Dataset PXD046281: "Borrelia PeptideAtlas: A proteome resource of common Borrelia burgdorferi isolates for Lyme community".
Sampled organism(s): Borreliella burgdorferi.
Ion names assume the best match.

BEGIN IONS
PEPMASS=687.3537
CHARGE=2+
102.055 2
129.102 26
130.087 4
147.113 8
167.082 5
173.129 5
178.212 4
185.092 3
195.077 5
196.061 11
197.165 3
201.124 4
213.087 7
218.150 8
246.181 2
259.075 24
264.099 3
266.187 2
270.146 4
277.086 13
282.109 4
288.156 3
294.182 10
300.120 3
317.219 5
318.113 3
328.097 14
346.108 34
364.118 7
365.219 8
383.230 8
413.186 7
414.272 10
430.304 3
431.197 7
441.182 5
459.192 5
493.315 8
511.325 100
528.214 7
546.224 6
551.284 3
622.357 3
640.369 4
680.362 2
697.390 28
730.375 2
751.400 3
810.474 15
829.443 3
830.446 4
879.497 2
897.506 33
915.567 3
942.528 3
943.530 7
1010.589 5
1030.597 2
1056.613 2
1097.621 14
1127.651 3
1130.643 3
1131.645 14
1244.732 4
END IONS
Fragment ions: 102.055: a1; 129.102: y1-H2O; 130.087: y1-NH3; 147.113: y1; 201.124: y2-NH3; 213.087: b2-CH4SO; 218.150: y2; 259.075: b2-H2O; 270.146: internal SLS-H2O; 277.086: b2; 288.156: internal SLS; 294.182: internal PPV; 300.120: b3-CH4SO; 317.219: y3; 346.108: b3-H2O; 364.118: b3; 365.219: internal PPVA; 414.272: y4; 459.192: b4-H2O; 511.325: y5; 546.224: b5-H2O; 622.357: y6-H2O; 640.369: y6; 680.362: y7-NH3; 697.390: y7; 810.474: y8; 879.497: y9-H2O; 897.506: y9; 1010.589: y10; 1097.621: y11
Proposed peptide: EM[Oxidation]SLSLGEPPVAK
Chance of being right: 99%
Other possibilities: nothing close
Formula: C59H100N14O21S; Precursor error: +1.5 ppm; Explained intensity: 70%; Observed mass: 1372.693 Da